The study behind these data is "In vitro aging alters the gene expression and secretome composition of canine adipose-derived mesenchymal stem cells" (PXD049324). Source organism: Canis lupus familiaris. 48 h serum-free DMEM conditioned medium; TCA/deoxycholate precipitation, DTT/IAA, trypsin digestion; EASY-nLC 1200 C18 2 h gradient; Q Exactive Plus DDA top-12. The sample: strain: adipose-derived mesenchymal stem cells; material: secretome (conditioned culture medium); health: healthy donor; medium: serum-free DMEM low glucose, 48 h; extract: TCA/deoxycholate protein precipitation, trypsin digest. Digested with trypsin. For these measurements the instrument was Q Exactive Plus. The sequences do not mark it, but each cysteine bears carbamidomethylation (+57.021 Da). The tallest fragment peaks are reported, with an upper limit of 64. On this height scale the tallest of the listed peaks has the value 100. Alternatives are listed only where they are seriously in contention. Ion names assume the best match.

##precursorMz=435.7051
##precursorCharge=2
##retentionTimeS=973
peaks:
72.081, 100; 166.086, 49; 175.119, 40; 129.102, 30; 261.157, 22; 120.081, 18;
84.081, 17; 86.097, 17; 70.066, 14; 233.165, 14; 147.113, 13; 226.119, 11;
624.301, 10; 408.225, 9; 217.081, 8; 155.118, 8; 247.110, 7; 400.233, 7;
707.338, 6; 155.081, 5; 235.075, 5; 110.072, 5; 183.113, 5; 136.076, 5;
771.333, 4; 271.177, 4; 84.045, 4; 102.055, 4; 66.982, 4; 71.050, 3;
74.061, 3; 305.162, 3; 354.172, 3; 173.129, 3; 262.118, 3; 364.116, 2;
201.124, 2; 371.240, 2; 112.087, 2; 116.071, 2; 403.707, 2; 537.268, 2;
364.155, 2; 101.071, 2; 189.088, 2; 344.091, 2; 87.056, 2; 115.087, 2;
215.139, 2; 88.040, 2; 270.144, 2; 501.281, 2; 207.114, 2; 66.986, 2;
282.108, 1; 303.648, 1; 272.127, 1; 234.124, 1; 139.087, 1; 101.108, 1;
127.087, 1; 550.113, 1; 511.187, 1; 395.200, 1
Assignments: y_1+ +K (147.113); y_2+ +N (261.157); y_3+ +F (408.225); y_4+ +E (537.268); y_5+ +S (624.301); y_6+ +M[Oxidation] (771.333); b_2+ +VM[Oxidation] (247.110); y_1-H2O+ (129.102); y_5-H2O++ (303.648); y_6-CH4SO+ (707.338); b_2-CH4SO+ (183.113); b_3-CH4SO+ (270.144); precursor-CH4SO++ (403.707); int(M[Oxidation]SE) (364.116); int(M[Oxidation]SEF) (511.187); Imm-V (72.081); Imm-E-H2O (84.045); Imm-K-NH3 (84.081); Imm-N (87.056); Imm-K (101.108); Imm-E (102.055); Imm-F (120.081)
Putative IDs:
#1 VM[Oxidation]SEFNK (0.99)
PTMs: oxidation on M2
Monoisotopic mass: 869.3953 Da
Precursor mass error: +0.4 ppm
Matched intensity: 51%
Protein match: CD63 antigen (CD63, A0A8C0RX07)
Protein's organism: Canis lupus
Measured neutral mass: 869.396 Da
Order not shown by the fragments: none